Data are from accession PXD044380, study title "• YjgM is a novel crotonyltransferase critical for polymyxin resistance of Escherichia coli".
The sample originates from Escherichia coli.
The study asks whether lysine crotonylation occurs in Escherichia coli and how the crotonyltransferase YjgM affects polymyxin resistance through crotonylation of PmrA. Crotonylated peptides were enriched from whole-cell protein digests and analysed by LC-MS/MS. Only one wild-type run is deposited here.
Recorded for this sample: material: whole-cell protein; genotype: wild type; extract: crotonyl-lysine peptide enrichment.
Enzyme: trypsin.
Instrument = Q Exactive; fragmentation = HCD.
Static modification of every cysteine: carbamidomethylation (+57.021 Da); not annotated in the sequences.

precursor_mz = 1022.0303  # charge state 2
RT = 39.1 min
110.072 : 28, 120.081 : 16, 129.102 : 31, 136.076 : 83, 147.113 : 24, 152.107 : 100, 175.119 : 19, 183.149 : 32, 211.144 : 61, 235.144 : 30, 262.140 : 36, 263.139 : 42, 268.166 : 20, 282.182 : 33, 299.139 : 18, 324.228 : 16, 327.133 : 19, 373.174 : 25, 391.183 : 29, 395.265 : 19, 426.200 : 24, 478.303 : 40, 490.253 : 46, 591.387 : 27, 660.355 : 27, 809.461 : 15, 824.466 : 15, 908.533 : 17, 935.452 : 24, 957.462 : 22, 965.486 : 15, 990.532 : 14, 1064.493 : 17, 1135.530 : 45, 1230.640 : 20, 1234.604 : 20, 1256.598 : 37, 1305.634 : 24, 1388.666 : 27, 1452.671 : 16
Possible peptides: {"IPLAK[+68.0262]M[+15.9949]AVAESGMGIVEDK": "near certain, 99%"}
Chemical formula: C89H151N21O29S2; Calculated mass: 2042.0428 Da; Bonds covered: 15 of 18; Organism: Escherichia coli; Precursor neutral mass: 2042.046 Da; Residues whose order the peaks leave open: S11-M13, G14-I15
Annotated peaks: 147.113 y1, 262.140 y2, 391.183 y3, 490.253 y4, 660.355 y6, 935.452 y9, 1064.493 y10, 1135.530 y11, 1234.604 y12, 1305.634 y13, 1452.671 y14, 965.486 y18^2, 211.144 b2, 324.228 b3, 395.265 b4, 591.387 b5, 809.461 b7, 908.533 b8, 129.102 y1-18, 373.174 y3-18, 1388.666 y14-64, 183.149 a2, 268.166 internal AK[+68.0262], 282.182 internal PLA, 478.303 internal PLAK[+68.0262]